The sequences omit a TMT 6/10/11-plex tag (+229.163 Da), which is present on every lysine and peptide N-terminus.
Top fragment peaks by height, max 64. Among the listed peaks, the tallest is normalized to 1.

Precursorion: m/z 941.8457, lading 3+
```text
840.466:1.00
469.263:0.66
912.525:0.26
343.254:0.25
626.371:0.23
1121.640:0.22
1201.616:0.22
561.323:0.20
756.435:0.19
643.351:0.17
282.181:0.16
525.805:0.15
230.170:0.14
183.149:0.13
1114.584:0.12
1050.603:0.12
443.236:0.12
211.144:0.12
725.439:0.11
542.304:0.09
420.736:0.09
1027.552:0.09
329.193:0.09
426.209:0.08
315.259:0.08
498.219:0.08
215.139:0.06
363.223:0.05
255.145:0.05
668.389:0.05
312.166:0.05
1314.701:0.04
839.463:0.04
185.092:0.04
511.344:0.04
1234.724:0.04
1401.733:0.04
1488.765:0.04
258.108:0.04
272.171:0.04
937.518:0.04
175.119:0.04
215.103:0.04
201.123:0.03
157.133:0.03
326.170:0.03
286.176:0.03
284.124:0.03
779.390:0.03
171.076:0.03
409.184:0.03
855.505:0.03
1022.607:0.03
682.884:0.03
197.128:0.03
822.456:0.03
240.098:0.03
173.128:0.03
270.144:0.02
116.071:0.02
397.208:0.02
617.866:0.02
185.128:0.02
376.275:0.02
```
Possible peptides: {"IPADVDPLAITSSLSSDGVLTVNGPR": "high, 99%"}
Precursor error: -2.7 ppm | Explained intensity: 76% | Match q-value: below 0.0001 | Source protein: Alpha-crystallin B chain (CRYAB, F6SYI2) | Residues: 117-142
What each peak is:
157.13 → int LA-CO
173.13 → int SL-CO
175.12 → y1
183.15 → int PL-CO
185.13 → int LA
197.13 → int IT-H2O
201.12 → int SL
211.14 → int PL
215.10 → int DV
215.14 → int IT
230.17 → intact tag
255.15 → y2-NH3
272.17 → y2
282.18 → int PLA
284.12 → int PAD
286.18 → int AIT
312.17 → y3-NH3
315.26 → a1
326.17 → int DPL
329.19 → y3
343.25 → b1
397.21 → int DPLA
426.21 → y4-NH3
443.24 → y4
498.22 → int PADVD
511.34 → b3
542.30 → y5
626.37 → b4
643.35 → y6
725.44 → b5
756.44 → y7
822.46 → b6-H2O
840.47 → b6
855.51 → y8
912.53 → y9
937.52 → b7
1022.61 → a8
1027.55 → y10
1050.60 → b8
1114.58 → y11
1121.64 → b9
1201.62 → y12
1234.72 → b10
1314.70 → y13
1401.73 → y14
1488.77 → y15

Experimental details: organism=Equus caballus. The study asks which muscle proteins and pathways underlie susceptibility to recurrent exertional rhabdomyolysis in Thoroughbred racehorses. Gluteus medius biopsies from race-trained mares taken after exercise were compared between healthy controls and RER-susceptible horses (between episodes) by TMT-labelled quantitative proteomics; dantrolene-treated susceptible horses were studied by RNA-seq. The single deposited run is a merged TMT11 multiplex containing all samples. The sample: strain: Thoroughbred; material: gluteus medius muscle; mixed groups: 5 RER-susceptible and 5 control horses in one TMT11 multiplex. Digestion enzyme: trypsin. Source instrument: Q Exactive HF.